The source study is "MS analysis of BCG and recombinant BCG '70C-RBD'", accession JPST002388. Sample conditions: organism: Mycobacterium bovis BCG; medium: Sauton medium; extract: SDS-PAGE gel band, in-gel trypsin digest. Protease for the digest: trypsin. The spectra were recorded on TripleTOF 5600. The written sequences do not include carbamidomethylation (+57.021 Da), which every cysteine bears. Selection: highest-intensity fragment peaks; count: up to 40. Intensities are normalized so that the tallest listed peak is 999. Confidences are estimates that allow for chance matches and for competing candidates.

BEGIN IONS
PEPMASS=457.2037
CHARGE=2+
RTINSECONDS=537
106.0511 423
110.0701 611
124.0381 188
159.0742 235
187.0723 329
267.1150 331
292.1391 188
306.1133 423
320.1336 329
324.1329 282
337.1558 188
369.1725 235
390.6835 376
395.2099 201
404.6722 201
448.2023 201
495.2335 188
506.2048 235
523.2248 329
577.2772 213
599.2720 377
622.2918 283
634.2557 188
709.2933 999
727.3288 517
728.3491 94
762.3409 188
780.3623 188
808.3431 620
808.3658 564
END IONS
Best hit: GEQAHEGVS, 99%
Formula: C36H56N12O16
Error: -1.0 ppm
Bonds covered: 5 of 8
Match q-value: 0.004
Precursor neutral mass: 912.393 Da
Peak labels:
106.0511,y1
110.0701,immonium H
159.0742,a2
187.0723,b2
324.1329,internal-HEG
404.6722,b8++
448.2023,precursor-H2O++
495.2335,a5
506.2048,b5-NH3
523.2248,b5
599.2720,y6
634.2557,b6-H2O
709.2933,b7
727.3288,y7
780.3623,a8
808.3658,b8